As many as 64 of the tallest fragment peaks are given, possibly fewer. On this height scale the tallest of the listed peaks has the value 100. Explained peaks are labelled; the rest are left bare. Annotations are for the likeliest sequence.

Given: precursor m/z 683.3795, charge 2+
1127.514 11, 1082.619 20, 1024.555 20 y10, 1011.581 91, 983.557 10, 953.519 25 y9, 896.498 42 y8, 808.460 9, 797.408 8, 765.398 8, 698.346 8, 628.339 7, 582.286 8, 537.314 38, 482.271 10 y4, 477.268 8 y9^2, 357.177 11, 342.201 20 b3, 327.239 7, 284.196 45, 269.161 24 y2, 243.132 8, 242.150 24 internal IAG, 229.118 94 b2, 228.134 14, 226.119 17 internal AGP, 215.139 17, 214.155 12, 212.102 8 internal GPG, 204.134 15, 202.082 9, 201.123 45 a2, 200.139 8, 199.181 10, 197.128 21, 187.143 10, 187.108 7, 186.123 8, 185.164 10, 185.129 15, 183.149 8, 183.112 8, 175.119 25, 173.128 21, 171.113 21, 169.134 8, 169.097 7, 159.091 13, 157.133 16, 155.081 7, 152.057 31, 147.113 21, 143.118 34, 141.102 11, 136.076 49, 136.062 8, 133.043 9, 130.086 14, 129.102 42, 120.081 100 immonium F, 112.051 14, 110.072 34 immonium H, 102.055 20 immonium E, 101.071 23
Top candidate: VEIAGPGFINVHL
How sure: firm
Runners-up: nothing close
PTMs: none
Molecular formula: C64H100N16O17
Calculated monoisotopic mass: 1364.7452 Da
Intensity explained: 37%
Cleavages seen: 6 of 12
From protein: Arginine--tRNA ligase, cytoplasmic (Rars1, Q9D0I9)
Protein positions: 154-166
Precursor neutral mass: 1364.744 Da
Cleavage: one end was not made by the enzyme
Order not shown by the fragments: V1-E2, P6-I9, N10-V11, H12-L13

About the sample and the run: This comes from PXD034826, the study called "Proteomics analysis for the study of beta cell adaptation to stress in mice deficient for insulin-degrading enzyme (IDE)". Species: Mus musculus. Sample details: strain: NOD; material: pancreatic islets. enzyme=trypsin. Spectra were acquired on timsTOF. The peak lists were processed by MaxQuant, which moves fragments of known charge to their 1+ m/z.